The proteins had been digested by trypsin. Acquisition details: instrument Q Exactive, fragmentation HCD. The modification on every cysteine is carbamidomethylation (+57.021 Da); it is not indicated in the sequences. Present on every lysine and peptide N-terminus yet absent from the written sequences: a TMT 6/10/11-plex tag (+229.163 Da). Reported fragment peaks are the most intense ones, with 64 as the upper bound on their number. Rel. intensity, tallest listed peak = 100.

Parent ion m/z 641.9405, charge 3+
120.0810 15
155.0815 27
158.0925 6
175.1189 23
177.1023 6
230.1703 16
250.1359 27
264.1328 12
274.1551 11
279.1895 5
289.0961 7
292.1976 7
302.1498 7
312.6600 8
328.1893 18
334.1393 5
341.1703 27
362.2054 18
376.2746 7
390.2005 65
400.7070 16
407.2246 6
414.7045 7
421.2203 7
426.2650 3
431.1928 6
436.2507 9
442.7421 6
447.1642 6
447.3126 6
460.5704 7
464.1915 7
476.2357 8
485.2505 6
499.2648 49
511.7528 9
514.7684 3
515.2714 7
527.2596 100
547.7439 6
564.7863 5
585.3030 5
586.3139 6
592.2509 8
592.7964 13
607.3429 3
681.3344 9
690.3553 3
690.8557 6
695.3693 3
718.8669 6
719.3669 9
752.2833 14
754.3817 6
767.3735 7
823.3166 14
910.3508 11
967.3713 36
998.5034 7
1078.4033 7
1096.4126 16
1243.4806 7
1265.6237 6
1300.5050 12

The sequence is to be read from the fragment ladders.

The neutral mass calculated from the precursor m/z 641.9405 and charge 3+ is 1922.800 Da.

y ladder, read from the C-terminal end, beginning with water plus a proton (19.018):
y1 175.1189: +156.1011 = R
y3 464.1915: +289.0726 = a gap that fits C(+57.02) + E (order open)
y4 592.2509: +128.0594 = Q
y5 752.2833: +160.0324 = C(+57.02)
y6 823.3166: +71.0333 = A
y7 910.3508: +87.0342 = S
y8 967.3713: +57.0205 = G
y9 1096.4126: +129.0413 = E
y10 1243.4806: +147.0680 = F
y11 1300.5050: +57.0244 = G
Subtract the last y ion from the whole peptide (MH+): 623.30 = an open gap

b series, read from the N-terminus, beginning at a proton (1.007):
b1 390.2005: +389.1932 = C(+57.02) with the terminal +229.16
b2 527.2596: +137.0591 = H
b4 681.3344: +154.0748 = a gap that fits G + P (order open)

Across the two ladders, b 527.2596 to the complement of y 1300.5050: 97.05 = P

Partial sequence: CHPGFEGSACQ[289.0726 Da]R.

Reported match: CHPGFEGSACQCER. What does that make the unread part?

Gap 289.0726 -> C[Carbamidomethyl]E (289.073)
Calculated mass 1922.802 Da; observed 1922.800 Da.

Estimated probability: 0.99
Assignments: b2 = 527.2596, b1 = 390.2005, a2 = 499.2648, y8 = 967.3713, int PG = 155.0815, b4(2+) = 341.1703, y1 = 175.1189, a1 = 362.2054, whole tag = 230.1703, y9 = 1096.4126, imm F = 120.0810, y5 = 752.2833, y6 = 823.3166, b2(2+) = 264.1328, y11 = 1300.5050, y7 = 910.3508, b4 = 681.3344, b3(2+) = 312.6600, y4 = 592.2509, y10 = 1243.4806, y9-H2O = 1078.4033, y3 = 464.1915, int CQ = 289.0961, b5(2+) = 414.7045, int PGF = 302.1498, y3-NH3 = 447.1642, int PGFE = 431.1928, y1-NH3 = 158.0925, int GFE = 334.1393